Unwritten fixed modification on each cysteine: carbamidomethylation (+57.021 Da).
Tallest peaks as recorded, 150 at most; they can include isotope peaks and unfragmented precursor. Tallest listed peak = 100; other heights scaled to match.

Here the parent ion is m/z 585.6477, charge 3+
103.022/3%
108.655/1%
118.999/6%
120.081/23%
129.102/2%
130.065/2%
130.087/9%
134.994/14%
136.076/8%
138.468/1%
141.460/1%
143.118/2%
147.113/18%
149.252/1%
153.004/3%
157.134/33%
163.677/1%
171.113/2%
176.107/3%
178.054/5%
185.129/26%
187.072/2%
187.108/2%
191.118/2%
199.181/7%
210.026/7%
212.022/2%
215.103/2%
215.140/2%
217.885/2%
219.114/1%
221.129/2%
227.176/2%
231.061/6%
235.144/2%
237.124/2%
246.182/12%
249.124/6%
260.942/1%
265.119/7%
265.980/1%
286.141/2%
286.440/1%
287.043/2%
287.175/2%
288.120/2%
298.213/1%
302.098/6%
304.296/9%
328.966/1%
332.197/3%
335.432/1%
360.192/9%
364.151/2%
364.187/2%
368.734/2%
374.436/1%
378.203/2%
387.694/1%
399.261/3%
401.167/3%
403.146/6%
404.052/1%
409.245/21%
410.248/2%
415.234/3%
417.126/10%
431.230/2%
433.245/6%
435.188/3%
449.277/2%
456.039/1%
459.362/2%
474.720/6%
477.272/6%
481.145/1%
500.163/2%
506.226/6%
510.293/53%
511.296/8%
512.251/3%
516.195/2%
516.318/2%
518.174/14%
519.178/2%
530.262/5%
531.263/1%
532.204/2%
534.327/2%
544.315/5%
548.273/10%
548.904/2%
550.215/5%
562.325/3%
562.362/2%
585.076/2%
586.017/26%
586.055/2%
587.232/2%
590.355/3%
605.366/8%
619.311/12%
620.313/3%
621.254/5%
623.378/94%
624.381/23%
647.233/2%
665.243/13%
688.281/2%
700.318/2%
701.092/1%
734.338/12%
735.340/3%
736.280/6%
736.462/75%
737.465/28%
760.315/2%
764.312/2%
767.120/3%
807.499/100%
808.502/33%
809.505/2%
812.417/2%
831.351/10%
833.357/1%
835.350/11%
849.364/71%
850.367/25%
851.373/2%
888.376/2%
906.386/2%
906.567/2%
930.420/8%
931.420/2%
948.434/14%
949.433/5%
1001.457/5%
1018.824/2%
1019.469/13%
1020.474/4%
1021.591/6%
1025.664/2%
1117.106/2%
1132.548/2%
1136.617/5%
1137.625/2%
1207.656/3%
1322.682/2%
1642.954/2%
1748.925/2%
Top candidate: IAFTDADDVAILTYVK, 0.99
Mass error: +4.2 ppm; Matched intensity: 79%; Protein's organism: Homo sapiens; Order not fixed by the main ion series: I1-A2
Peak identities: imm F 120.08 | y1-18 129.10 | y1-17 130.09 | imm Y 136.08 | VA-28 internal 143.12 | y1 147.11 | a2 157.13 | VA internal 171.11 | b2 185.13 | DA internal 187.07 | DV-28 internal 187.11 | AF-28 internal 191.12 | IL-28 internal 199.18 | DV internal 215.10 | LT internal 215.14 | AF internal 219.11 | FT-28 internal 221.13 | IL internal 227.18 | DD internal 231.06 | TY-28 internal 237.12 | y2 246.18 | FT internal 249.12 | TY internal 265.12 | DVA internal 286.14 | TDA internal 288.12 | AIL internal 298.21 | DAD internal 302.10 | b3 332.20 | LTY-18 internal 360.19 | FTD internal 364.15 | TYV internal 364.19 | y6^2 368.73 | LTY internal 378.20 | AILT internal 399.26 | ADDV internal 401.17 | TDAD internal 403.15 | y3 409.25 | y3 13C 410.25 | b4-18 415.23 | DADD internal 417.13 | b4 433.25 | AFTD internal 435.19 | LTYV internal 477.27 | y4 510.29 | y4 13C 511.30 | b5-18 530.26 | b5-18 13C 531.26 | b5 548.27 | y5-18 605.37 | b6 619.31 | b6 13C 620.31 | y5 623.38 | y5 13C 624.38 | b7 734.34 | b7 13C 735.34 | y6 736.46 | y6 13C 737.47 | y7 807.50 | y7 13C 808.50 | y7 13C2 809.51 | y15-18^2 812.42 | b8-18 831.35 | b8 849.36 | b8 13C 850.37 | b8 13C2 851.37 | y8 906.57 | b9-18 930.42 | b9-18 13C 931.42 | b9 948.43 | b9 13C 949.43 | b10-18 1001.46 | b10 1019.47 | b10 13C 1020.47 | y9 1021.59 | b11 1132.55 | y10 1136.62 | y10 13C 1137.63 | y11 1207.66 | y12 1322.68

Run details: Taxonomy: Homo sapiens. The sample: strain: U2OS; material: cells; method: Q Exactive HF; fraction: F3. Enzymatic digestion was performed using trypsin. MS2 fragmentation method: HCD.